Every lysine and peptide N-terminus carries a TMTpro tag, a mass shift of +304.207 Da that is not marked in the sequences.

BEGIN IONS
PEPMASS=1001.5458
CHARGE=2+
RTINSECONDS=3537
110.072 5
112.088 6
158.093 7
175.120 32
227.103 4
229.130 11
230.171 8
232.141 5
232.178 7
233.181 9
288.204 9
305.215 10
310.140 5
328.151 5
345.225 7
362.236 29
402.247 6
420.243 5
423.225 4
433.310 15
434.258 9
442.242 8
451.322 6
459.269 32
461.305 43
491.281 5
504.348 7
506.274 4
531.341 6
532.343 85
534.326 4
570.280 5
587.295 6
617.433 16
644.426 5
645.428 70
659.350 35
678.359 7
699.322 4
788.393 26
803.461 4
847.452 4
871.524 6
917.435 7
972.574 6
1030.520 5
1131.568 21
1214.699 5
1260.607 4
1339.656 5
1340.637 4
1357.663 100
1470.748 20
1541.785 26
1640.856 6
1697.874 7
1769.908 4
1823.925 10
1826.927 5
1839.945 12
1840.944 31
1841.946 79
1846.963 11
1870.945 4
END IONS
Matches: {"GVALPETIEEAENLGR": "99%"}
PTMs: only the fixed ones
Molecular formula: C80[13C]7H145N21[15N]2O30
Theoretical neutral mass: 2001.0703 Da
Precursor mass error: +3.4 ppm
Source protein: Solute carrier family 22 member 1 (Slc22a1, O08966)
Protein's organism: Mus musculus
Measured neutral mass: 2001.077 Da
Order not fixed by the main ion series: A11-E12
Labelled peaks: 1357.663 is y12, 532.343 is b3, 645.428 is b4, 461.305 is b2, 659.350 is y6, 175.120 is y1, 459.269 is y4, 362.236 is b1, 1541.785 is y14, 788.393 is y7, 1131.568 is y10, 1470.748 is y13, 617.433 is a4, 433.310 is a2, 305.215 is intact tag, 442.242 is y4-NH3, 917.435 is y8, 158.093 is y1-NH3, 504.348 is a3, 345.225 is y3, 871.524 is b6, 972.574 is b7, 1640.856 is y15, 112.088 is immonium R-NH3, 310.140 is internal PET-H2O, 1030.520 is y9, 328.151 is internal PET, 1214.699 is b9, 570.280 is internal PETIE, 1339.656 is y12-H2O, 232.141 is y2, 1340.637 is y12-NH3, 1260.607 is y11, 227.103 is internal PE, 699.322 is internal PETIEE

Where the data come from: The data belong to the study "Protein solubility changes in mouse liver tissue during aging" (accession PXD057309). Species of origin: Mus musculus. Sample conditions: run type: fraction series; material: liver; fraction: 22. The enzyme used for digestion was trypsin. MS2 spectra: HCD, acquired on Orbitrap Exploris 480.